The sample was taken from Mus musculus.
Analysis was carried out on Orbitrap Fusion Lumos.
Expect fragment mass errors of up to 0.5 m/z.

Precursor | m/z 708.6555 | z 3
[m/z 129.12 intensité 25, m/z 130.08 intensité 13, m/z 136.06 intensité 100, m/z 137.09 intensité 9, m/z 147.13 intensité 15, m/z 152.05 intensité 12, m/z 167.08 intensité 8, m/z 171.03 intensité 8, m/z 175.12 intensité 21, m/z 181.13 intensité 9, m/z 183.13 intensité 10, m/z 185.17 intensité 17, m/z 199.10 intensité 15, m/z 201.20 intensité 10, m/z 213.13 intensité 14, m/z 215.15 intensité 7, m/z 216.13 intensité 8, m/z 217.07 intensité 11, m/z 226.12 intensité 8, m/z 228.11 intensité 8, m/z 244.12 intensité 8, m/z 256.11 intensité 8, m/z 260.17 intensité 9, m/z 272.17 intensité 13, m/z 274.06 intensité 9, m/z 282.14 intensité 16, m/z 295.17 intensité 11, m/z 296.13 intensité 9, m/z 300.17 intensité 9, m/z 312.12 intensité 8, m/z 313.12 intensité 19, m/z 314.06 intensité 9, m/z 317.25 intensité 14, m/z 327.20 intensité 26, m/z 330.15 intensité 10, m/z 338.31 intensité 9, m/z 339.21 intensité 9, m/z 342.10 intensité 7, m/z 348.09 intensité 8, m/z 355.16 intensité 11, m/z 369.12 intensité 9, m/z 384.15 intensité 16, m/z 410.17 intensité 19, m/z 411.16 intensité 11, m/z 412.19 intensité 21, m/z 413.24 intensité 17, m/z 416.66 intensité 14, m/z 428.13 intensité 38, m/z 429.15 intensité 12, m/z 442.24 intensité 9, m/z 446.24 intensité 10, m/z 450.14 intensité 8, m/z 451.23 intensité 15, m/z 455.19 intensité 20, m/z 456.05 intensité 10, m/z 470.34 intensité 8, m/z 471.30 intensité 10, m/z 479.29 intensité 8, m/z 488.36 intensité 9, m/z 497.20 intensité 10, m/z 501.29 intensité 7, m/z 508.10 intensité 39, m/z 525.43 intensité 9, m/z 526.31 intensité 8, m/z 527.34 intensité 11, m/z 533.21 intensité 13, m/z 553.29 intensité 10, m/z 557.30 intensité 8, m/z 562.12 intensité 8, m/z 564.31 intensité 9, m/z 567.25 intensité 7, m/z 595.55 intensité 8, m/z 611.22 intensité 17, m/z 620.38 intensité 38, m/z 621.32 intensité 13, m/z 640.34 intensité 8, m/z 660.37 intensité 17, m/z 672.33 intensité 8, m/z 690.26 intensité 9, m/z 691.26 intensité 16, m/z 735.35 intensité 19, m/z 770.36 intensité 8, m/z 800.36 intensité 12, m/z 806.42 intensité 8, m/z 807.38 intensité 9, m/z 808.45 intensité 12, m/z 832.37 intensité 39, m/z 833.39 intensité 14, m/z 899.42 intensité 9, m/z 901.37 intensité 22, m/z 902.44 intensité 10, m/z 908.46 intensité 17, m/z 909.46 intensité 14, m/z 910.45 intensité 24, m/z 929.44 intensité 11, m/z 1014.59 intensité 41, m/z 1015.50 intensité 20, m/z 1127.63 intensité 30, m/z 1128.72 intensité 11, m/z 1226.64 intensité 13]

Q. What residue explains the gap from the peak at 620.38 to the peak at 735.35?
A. The match is aspartate (D): gap 114.97, residue mass 115.03.

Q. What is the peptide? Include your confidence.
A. ESGVDPSQVLLS(ph)PDSSEAAR [0.99]

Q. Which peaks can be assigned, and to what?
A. 175.12 y1, 199.10 b2-H2O, 217.07 b2, 228.11 y2-H2O, 256.11 b3-H2O, 274.06 b3, 300.17 y3-NH3, 317.25 y3, 355.16 b4-H2O, 446.24 y4, 488.36 b5, 508.10 y10-H3PO4++, 533.21 y5, 567.25 b6-H2O, 620.38 y6, 621.32 y6 isotope, 672.33 b7, 735.35 y7, 800.36 b8, 832.37 y8, 833.39 y8 isotope, 899.42 b9, 901.37 y9-H3PO4, 902.44 y9-H3PO4 isotope, 1014.59 y10-H3PO4, 1015.50 y10-H3PO4 isotope, 1127.63 y11-H3PO4, 1128.72 y11-H3PO4 isotope, 1226.64 y12-H3PO4

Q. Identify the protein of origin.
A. Sperm-associated antigen 1 (Spag1, Q80ZX8), residues 692 to 711.

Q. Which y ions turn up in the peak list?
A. y1, y3, y4, y5, y6, y7 and y8.

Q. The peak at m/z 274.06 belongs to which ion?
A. The peak at m/z 274.06 is the ion b3, which here means the first 3 residues (ESG), charge 1+.

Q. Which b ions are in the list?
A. b2, b3, b5, b7, b8 and b9.